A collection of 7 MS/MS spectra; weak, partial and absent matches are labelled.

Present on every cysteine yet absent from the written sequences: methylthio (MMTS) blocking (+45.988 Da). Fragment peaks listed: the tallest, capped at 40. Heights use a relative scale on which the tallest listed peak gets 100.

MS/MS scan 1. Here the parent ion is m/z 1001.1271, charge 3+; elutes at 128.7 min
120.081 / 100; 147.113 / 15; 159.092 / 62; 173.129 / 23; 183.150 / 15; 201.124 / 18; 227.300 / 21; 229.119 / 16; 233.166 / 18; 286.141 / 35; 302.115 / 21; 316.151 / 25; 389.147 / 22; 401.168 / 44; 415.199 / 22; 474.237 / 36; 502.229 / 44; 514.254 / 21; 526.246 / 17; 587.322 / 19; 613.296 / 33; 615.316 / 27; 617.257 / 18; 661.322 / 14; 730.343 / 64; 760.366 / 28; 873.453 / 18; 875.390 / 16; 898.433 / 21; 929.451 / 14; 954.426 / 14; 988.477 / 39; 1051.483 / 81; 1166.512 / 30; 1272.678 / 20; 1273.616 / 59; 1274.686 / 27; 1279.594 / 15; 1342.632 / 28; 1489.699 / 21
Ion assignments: 147.11 -> y1; 954.43 -> y8; 1051.48 -> y9; 526.25 -> y9^2; 1166.51 -> y10; 1279.59 -> y11; 201.12 -> b2; 929.45 -> b7; 173.13 -> a2; 514.25 -> internal PSSLE; 120.08 -> immonium F; 159.09 -> immonium W
Best hit: SLWYEHLGMLDETFLDPSSLECIEK
Assignment confidence: highly likely
Modified residues: only the fixed ones; Peptide ends: one end was not made by the enzyme

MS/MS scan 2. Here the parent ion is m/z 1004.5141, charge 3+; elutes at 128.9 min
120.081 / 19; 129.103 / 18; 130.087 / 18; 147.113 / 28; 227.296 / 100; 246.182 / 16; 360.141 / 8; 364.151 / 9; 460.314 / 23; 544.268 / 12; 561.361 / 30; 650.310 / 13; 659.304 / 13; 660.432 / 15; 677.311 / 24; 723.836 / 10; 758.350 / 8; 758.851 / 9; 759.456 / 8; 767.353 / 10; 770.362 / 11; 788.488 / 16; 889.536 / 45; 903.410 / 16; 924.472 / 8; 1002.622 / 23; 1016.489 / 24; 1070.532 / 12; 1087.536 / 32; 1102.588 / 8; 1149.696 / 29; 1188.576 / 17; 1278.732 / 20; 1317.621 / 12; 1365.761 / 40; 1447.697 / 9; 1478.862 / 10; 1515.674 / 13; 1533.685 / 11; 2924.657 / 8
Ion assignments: 147.11 -> y1; 246.18 -> y2; 460.31 -> y4; 561.36 -> y5; 660.43 -> y6; 788.49 -> y7; 889.54 -> y8; 1002.62 -> y9; 1149.70 -> y10; 1278.73 -> y11; 1365.76 -> y12; 1478.86 -> y13; 677.31 -> b7; 903.41 -> b9; 1016.49 -> b10; 1087.54 -> b11; 544.27 -> b11^2; 1188.58 -> b12; 1317.62 -> b13; 723.84 -> b14^2; 1533.69 -> b15; 767.35 -> b15^2; 129.10 -> y1-H2O; 130.09 -> y1-NH3; 650.31 -> b13-H2O^2; 1515.67 -> b15-H2O; 758.35 -> b15-H2O^2; 360.14 -> internal TEE; 364.15 -> internal SEF; 120.08 -> immonium F; 758.85 -> b15-H2O^2 M+1
Best hit: KESSASSPELATEESISEFLTQVTTLVK
Assignment confidence: almost certain
Modified residues: none; Peptide ends: one end was not made by the enzyme

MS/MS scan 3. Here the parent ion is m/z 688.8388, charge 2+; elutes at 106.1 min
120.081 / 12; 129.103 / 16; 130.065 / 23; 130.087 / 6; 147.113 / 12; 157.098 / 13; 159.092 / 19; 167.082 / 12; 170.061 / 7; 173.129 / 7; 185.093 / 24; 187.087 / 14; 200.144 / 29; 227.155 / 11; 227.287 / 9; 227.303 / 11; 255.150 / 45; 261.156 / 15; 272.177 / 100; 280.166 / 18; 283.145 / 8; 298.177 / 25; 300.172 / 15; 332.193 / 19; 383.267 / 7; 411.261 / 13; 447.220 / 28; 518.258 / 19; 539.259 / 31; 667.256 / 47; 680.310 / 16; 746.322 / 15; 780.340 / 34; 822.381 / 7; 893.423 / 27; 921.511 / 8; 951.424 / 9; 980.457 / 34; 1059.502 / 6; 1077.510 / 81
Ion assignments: 147.11 -> y1; 261.16 -> y2; 332.19 -> y3; 447.22 -> y4; 518.26 -> y5; 667.26 -> y6; 780.34 -> y7; 893.42 -> y8; 980.46 -> y9; 1077.51 -> y10; 539.26 -> y10^2; 300.17 -> b2; 129.10 -> y1-H2O; 130.09 -> y1-NH3; 1059.50 -> y10-H2O; 272.18 -> a2; 157.10 -> internal PS-CO; 167.08 -> internal PS-H2O; 185.09 -> internal PS; 280.17 -> internal LPS-H2O; 298.18 -> internal LPS; 411.26 -> internal LPSL; 159.09 -> immonium W
Best hit: WLPSLLCAN(deam)ANK
Assignment confidence: almost certain
Modified residues: deamidation on N9

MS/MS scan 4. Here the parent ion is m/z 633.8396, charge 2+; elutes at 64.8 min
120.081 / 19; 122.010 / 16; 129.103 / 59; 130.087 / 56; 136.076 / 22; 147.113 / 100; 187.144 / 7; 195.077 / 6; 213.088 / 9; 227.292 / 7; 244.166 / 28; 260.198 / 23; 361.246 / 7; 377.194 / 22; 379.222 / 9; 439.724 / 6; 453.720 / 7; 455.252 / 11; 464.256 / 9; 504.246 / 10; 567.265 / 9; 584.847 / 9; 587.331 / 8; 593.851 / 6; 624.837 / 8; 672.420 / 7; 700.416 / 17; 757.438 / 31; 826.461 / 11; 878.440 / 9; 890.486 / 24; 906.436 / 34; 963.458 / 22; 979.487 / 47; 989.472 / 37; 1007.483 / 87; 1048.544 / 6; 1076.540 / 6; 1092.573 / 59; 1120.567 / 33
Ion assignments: 147.11 -> y1; 260.20 -> y2; 361.25 -> y3; 567.27 -> y5; 890.49 -> y8; 377.19 -> b3; 587.33 -> b5; 700.42 -> b6; 757.44 -> b7; 379.22 -> b7^2; 906.44 -> b8; 453.72 -> b8^2; 1007.48 -> b9; 504.25 -> b9^2; 1120.57 -> b10; 129.10 -> y1-H2O; 130.09 -> y1-NH3; 989.47 -> b9-H2O; 672.42 -> a6; 878.44 -> a8; 979.49 -> a9; 1092.57 -> a10; 624.84 -> p-H2O^2; 136.08 -> immonium Y
Best hit: YGRPLLGCTIK
Assignment confidence: almost certain
Modified residues: only the fixed ones

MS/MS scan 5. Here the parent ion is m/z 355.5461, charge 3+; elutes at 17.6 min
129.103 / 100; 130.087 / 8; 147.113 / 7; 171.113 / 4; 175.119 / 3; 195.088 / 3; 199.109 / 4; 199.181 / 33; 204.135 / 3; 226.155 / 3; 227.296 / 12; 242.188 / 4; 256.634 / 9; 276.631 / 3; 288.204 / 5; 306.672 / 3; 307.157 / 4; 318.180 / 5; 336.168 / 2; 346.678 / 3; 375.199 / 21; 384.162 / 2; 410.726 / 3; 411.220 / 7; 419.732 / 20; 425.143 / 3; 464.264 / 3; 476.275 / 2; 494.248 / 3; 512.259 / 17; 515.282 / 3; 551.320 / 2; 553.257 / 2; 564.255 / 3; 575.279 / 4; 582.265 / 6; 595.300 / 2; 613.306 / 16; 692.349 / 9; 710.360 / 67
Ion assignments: 147.11 -> y1; 204.14 -> y2; 318.18 -> y4; 375.20 -> y5; 512.26 -> y6; 256.63 -> y6^2; 613.31 -> y7; 307.16 -> y7^2; 710.36 -> y8; 419.73 -> y9^2; 476.28 -> y10^2; 129.10 -> y1-H2O; 130.09 -> y1-NH3; 595.30 -> y7-H2O; 692.35 -> y8-H2O; 346.68 -> y8-H2O^2; 410.73 -> y9-H2O^2; 411.22 -> y9-NH3^2; 199.18 -> a2; 171.11 -> internal PT-CO; 195.09 -> internal HG; 199.11 -> internal PT; 226.16 -> internal KP; 242.19 -> internal IK; 336.17 -> internal PTH; 464.26 -> internal KPTH
Best hit: IIKPTHGGGGK
Assignment confidence: almost certain
Modified residues: none; Peptide ends: one end was not made by the enzyme

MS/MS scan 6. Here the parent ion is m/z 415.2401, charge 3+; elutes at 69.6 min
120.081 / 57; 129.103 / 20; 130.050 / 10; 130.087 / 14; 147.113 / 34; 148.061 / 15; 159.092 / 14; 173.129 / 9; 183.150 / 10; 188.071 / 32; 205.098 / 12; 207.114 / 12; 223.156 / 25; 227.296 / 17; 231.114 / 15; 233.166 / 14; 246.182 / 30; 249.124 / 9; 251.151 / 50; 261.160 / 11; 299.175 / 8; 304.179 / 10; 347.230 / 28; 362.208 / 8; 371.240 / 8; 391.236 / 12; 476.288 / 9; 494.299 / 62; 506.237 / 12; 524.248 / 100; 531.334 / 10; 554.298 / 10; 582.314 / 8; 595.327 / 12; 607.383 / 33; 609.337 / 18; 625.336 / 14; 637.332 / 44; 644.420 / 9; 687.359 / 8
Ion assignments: 147.11 -> y1; 246.18 -> y2; 347.23 -> y3; 494.30 -> y4; 607.38 -> y5; 251.15 -> b2; 524.25 -> b5; 637.33 -> b6; 129.10 -> y1-H2O; 130.09 -> y1-NH3; 476.29 -> y4-H2O; 304.18 -> b3-H2O; 506.24 -> b5-H2O; 223.16 -> a2; 609.34 -> a6; 231.11 -> internal FT-H2O; 233.17 -> internal IF-CO; 249.12 -> internal FT; 261.16 -> internal IF; 362.21 -> internal IFT; 120.08 -> immonium F
Best hit: HLASDIIFTVK
Assignment confidence: almost certain
Modified residues: none; Peptide ends: one end was not made by the enzyme

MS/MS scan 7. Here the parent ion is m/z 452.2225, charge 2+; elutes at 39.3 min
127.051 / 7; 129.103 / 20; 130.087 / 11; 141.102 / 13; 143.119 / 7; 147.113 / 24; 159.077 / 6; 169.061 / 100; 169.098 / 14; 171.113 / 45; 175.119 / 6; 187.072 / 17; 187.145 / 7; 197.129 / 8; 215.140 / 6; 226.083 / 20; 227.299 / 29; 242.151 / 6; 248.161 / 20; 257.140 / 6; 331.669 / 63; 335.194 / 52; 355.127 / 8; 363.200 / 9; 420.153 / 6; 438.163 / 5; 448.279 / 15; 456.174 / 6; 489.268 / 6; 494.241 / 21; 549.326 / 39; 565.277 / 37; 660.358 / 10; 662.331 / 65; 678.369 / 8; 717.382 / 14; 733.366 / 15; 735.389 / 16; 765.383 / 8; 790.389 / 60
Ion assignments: 147.11 -> y1; 248.16 -> y2; 335.19 -> y3; 448.28 -> y4; 549.33 -> y5; 678.37 -> y6; 735.39 -> y7; 169.06 -> b2; 226.08 -> b3; 355.13 -> b4; 456.17 -> b5; 129.10 -> y1-H2O; 130.09 -> y1-NH3; 660.36 -> y6-H2O; 717.38 -> y7-H2O; 438.16 -> b5-H2O; 159.08 -> internal GE-CO; 187.07 -> internal GE; 187.15 -> internal TI-CO; 197.13 -> internal TI-H2O; 215.14 -> internal TI
Best hit: AN(-nh3)GETISTK
Assignment confidence: more likely than not

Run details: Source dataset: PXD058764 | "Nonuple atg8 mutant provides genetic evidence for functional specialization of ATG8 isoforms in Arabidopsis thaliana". The sample originates from Arabidopsis thaliana. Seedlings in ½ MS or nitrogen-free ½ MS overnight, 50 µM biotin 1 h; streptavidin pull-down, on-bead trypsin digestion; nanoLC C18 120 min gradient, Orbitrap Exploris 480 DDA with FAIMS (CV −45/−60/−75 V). Recorded for this sample: strain: Col-0; material: seedlings, 7-day-old; extract: streptavidin pull-down of biotinylated proteins, on-bead trypsin digest. The digest was prepared with trypsin. Mass spectrometer Orbitrap Exploris 480, fragmentation HCD.